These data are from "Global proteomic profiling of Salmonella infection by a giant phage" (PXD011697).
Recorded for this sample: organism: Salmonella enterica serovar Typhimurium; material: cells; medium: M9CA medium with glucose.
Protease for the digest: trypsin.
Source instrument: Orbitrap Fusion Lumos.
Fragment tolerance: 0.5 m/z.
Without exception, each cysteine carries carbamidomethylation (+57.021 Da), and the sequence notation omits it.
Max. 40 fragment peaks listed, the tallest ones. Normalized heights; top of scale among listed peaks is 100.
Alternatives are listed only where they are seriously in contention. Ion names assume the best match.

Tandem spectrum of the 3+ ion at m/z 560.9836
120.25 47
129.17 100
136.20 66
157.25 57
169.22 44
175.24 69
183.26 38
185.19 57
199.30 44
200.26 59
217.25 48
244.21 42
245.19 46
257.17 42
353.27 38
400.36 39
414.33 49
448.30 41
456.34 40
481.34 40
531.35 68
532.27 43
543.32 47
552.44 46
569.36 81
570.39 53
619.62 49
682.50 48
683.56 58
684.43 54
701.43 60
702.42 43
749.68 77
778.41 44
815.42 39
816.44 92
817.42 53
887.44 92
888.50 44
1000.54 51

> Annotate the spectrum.
y1	175.24
y4	531.35
y6	701.43
y7	815.42
b2	200.26
b3	257.17
b5	456.34
b6	569.36
b7	682.50

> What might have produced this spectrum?
AQGAQLILANGLNLER (99%)

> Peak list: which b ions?
b2, b3, b5, b6 and b7.

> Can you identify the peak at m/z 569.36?
The identity of the m/z 569.36 peak is b6: the first 6 residues (AQGAQL), charge 1+.